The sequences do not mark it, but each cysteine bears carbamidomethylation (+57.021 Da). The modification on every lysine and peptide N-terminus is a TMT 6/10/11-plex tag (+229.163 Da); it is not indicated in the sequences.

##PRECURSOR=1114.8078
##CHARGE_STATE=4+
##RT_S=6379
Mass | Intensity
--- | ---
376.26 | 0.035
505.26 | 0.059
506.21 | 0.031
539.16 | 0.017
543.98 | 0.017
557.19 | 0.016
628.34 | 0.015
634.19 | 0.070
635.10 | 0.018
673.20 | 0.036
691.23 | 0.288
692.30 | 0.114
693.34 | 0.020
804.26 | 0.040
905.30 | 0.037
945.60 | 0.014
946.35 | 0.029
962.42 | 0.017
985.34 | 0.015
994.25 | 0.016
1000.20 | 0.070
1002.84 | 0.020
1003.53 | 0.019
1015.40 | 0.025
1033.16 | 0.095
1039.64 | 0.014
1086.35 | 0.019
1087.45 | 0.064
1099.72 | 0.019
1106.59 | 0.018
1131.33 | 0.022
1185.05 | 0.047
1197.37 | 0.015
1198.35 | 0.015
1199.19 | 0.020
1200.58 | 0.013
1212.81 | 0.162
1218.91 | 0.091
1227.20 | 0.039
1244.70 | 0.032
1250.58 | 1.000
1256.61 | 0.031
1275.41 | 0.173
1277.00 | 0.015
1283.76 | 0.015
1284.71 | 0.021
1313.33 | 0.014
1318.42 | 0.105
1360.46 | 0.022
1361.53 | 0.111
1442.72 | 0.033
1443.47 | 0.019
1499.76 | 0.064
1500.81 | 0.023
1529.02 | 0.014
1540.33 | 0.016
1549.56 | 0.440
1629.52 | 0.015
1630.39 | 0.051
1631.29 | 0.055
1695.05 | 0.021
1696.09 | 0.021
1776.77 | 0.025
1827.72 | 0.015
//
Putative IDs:
#1 LTLACGGIALNSFDDLNPDCLGHAELVYEYTLGEEK, 99%
Elemental formula: C191[13C]8H309N45[15N]2O64S2
Theoretical neutral mass: 4455.2020 Da
Precursor mass error: +0.0 ppm
Matched intensity: 25%
Bond coverage: 10 of 35
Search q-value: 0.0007
Observed mass: 4455.202 Da
Residues whose order the peaks leave open: L1-I8, A9-V27
Peak identities: 376.26 (y1), 505.26 (y2), 634.19 (y3), 635.10 (y3 M+1), 673.20 (y4-H2O), 691.23 (y4), 692.30 (y4 M+1), 804.26 (y5), 905.30 (y6), 1015.40 (b8), 1275.41 (y20-NH3^2), 1360.46 (y9), 1630.39 (b28^2), 1695.05 (b29^2), 1776.77 (b30^2)

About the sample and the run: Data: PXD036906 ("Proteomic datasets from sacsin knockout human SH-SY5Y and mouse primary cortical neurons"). Species sampled: Mus musculus. Protease: trypsin. Tandem mass spectra were obtained by CID. Expect fragment mass errors of up to 0.5 m/z.